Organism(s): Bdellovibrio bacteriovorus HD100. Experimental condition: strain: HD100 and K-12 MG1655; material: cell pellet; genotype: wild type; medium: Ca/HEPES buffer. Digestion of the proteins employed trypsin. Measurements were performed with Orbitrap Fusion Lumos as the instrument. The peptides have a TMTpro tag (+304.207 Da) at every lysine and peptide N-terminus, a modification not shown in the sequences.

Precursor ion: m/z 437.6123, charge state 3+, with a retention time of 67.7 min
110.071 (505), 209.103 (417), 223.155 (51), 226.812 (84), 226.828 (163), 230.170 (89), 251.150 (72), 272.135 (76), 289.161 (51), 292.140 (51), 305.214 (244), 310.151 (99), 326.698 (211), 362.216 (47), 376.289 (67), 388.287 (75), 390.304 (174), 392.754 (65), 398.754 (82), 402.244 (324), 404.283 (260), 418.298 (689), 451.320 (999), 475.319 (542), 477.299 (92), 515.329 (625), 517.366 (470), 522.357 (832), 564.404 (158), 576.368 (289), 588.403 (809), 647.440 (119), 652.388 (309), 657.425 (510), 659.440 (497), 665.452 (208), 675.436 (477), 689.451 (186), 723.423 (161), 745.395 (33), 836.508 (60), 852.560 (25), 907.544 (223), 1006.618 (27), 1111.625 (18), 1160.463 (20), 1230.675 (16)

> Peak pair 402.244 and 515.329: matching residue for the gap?
The peaks are 113.085 apart, matching leucine or isoleucine (L/I) with residue mass 113.084.

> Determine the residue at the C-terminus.
Arginine (R)

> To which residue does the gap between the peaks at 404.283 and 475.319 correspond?
The distance between the peaks is 71.036, which fits the residue mass of alanine (A), 71.037.

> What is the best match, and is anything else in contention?
VALAHLLNR - 99%

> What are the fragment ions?
y2	289.161
y3	402.244
y4	515.329
y5	652.388
y5++	326.698
y6	723.423
y6++	362.216
y7	836.508
y8	907.544
b1	404.283
b2	475.319
b3	588.403
b4	659.440
b5++	398.754
y2-NH3	272.135
a1	376.289
int(AH)	209.103
int(HL-CO)	223.155
int(HL)	251.150
H immonium	110.071
intact tag	305.214

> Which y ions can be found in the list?
y2, y3, y4, y5, y6, y7 and y8.

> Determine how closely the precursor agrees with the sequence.
m/z calculated: 437.6124. Resulting error: -0.3 ppm.

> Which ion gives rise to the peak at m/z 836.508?
m/z 836.508 is due to y7, that is, the last 7 residues (LAHLLNR), charge 1+.